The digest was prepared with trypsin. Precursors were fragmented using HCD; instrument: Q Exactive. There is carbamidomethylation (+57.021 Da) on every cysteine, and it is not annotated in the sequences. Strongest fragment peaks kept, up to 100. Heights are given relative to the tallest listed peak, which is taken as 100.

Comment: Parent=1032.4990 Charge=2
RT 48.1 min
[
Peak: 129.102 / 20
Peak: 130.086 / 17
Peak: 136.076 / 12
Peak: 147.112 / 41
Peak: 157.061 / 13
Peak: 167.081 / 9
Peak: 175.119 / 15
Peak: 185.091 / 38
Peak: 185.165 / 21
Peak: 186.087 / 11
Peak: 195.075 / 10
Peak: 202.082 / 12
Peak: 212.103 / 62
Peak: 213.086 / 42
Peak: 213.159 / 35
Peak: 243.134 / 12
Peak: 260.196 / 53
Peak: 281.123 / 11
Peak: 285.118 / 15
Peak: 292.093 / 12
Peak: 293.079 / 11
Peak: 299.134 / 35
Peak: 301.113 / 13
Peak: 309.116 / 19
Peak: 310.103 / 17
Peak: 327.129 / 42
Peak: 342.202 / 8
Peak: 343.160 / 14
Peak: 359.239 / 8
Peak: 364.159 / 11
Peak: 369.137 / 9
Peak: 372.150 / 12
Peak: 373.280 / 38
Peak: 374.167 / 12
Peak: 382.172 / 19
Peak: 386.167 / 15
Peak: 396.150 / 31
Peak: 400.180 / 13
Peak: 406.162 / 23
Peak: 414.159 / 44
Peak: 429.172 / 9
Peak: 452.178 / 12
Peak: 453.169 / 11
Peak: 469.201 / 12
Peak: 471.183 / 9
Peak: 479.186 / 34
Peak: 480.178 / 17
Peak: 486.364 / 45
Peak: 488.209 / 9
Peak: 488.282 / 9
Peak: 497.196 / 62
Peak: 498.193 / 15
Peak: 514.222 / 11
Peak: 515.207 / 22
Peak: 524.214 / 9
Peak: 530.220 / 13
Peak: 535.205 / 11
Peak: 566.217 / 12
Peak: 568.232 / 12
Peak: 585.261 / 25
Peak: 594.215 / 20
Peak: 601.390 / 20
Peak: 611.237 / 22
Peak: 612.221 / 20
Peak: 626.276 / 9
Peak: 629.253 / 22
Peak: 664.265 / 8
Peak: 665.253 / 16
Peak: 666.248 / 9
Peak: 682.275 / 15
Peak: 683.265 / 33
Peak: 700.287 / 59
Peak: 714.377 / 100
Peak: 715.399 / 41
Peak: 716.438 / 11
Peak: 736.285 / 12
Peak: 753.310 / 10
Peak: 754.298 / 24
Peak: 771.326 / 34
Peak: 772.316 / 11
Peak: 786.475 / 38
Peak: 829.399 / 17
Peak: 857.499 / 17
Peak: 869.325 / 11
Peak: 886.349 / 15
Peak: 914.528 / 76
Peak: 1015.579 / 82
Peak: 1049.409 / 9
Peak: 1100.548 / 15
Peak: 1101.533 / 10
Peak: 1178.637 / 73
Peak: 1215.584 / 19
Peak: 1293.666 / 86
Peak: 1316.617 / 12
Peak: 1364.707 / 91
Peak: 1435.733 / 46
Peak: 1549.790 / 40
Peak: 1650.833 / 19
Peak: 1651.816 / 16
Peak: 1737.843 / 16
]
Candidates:
- DPNSTNAADYTGAANDLLLK (prob. 99%)
Calculated mass: 2062.9807 Da
Cleavages seen: 17 of 19
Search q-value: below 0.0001
Marked peaks:
* 129.102 = y1-18
* 130.086 = y1-17
* 136.076 = immonium Y
* 147.112 = y1
* 185.091 = a2
* 186.087 = internal-NA
* 195.075 = b2-18
* 202.082 = internal-NS
* 212.103 = internal-PN
* 213.086 = b2
* 260.196 = y2
* 299.134 = a3
* 301.113 = internal-AND
* 309.116 = b3-18
* 310.103 = b3-17
* 327.129 = b3
* 342.202 = internal-DLL
* 343.160 = internal-NDL
* 372.150 = internal-NAAD
* 373.280 = y3
* 374.167 = internal-STNA
* 386.167 = a4
* 396.150 = b4-18
* 400.180 = internal-PNST
* 414.159 = b4
* 486.364 = y4
* 497.196 = b5-18
* 514.222 = internal-PNSTN
* 515.207 = b5
* 585.261 = internal-PNSTNA
* 601.390 = y5
* 611.237 = b6-18
* 612.221 = b6-17
* 629.253 = b6
* 682.275 = b7-18
* 683.265 = b7-17
* 700.287 = b7
* 753.310 = b8-18
* 754.298 = b8-17
* 771.326 = b8
* 786.475 = y7
* 857.499 = y8
* 869.325 = b9-17
* 886.349 = b9
* 914.528 = y9
* 1015.579 = y10
* 1049.409 = b10
* 1178.637 = y11
* 1293.666 = y12
* 1364.707 = y13
* 1435.733 = y14
* 1549.790 = y15
* 1650.833 = y16
* 1737.843 = y17